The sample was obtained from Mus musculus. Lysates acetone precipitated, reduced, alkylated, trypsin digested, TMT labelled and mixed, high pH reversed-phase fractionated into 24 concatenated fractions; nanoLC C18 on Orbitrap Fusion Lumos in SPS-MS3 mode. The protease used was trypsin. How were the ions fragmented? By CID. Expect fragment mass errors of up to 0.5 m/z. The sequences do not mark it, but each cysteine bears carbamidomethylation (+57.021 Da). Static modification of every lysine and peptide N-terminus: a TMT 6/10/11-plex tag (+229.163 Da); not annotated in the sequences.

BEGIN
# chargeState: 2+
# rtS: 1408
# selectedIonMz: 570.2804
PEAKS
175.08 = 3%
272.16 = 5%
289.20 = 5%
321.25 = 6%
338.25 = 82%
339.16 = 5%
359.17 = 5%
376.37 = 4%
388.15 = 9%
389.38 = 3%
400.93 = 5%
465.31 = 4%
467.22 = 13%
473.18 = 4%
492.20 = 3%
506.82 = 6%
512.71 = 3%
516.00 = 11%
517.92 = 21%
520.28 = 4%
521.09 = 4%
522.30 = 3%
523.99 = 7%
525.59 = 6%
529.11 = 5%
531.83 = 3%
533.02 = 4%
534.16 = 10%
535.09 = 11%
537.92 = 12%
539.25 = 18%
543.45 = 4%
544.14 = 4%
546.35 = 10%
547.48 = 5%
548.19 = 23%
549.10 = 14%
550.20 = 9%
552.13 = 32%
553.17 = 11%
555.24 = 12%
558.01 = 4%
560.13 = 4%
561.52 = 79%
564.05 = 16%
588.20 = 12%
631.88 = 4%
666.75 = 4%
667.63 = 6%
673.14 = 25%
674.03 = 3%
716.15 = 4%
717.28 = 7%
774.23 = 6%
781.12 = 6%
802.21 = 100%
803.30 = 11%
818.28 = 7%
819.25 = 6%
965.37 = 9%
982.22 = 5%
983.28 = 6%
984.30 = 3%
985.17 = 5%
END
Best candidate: ENAEEYR
ID confidence: 95%
Molecular formula: C45[13C]4H75N12[15N]O18; Monoisotopic mass: 1138.5458 Da; Mass error: +0.4 ppm; Backbone bonds with an ion: 6 of 6; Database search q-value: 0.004; From protein: Prolyl 3-hydroxylase 1 (P3h1, Q3V1T4); Location: 363-369; Species: Mus musculus; Neutral mass: 1138.546 Da
Annotated peaks: 802.21 [b5], 338.25 [y2], 561.52 [prec-H2O 2+], 673.14 [b4], 467.22 [y3], 803.30 [b5 M+1], 965.37 [b6], 359.17 [b1], 544.14 [b3], 473.18 [b2], 175.08 [y1], 674.03 [b4 M+1]